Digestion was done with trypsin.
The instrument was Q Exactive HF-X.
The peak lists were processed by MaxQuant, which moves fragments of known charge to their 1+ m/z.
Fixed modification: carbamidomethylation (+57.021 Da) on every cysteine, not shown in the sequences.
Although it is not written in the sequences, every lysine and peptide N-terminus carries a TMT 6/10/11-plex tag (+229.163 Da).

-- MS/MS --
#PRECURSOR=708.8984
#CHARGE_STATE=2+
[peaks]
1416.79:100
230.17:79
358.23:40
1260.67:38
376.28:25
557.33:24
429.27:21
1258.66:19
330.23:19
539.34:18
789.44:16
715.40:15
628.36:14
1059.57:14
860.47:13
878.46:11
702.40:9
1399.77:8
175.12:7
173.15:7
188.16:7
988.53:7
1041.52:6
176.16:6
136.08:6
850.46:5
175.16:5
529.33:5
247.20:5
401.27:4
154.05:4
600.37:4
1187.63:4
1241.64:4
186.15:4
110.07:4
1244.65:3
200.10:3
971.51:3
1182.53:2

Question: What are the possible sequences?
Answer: QAQASYYK - 99%

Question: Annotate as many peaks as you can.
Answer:
Imm-Y: 136.08
internal AQ: 200.10
cleaved tag: 230.17
a1: 330.23
b1: 358.23
y1: 376.28
a2: 401.27
b2: 429.27
a3: 529.33
y2: 539.34
b3: 557.33
a4: 600.37
b4: 628.36
y3: 702.40
b5: 715.40
y4: 789.44
a6: 850.46
y5: 860.47
b6: 878.46
y6-NH3: 971.51
y6: 988.53
b7: 1041.52
y7: 1059.57
p: 1416.79

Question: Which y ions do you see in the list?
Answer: y1, y2, y3, y4, y5, y6 and y7.

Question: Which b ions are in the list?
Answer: b1, b2, b3, b4, b5, b6 and b7.

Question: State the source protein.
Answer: Telomerase-binding protein EST1A (SMG6, Q86US8), residues 493 to 500.

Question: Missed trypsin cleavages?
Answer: No, none.